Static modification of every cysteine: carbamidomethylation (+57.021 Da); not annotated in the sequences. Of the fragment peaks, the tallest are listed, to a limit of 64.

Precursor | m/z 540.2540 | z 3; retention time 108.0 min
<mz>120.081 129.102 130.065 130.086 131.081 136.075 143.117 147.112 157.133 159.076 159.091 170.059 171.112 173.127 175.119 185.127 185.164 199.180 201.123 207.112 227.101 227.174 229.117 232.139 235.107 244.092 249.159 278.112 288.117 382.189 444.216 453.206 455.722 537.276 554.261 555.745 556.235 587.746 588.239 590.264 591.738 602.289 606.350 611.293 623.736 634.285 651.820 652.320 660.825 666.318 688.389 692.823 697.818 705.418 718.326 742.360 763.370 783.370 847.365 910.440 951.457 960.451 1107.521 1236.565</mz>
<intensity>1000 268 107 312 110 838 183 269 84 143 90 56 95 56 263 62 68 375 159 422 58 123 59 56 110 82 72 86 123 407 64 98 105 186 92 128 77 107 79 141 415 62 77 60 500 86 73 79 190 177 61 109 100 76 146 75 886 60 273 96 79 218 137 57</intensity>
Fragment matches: nothing assigned
Putative peptide: not identified

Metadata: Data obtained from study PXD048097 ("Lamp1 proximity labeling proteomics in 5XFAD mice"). Species: Mus musculus. The sample: treatment: proximity labeling with Lamp1 bait. Protease: trypsin. Run on Q Exactive, fragmented with HCD.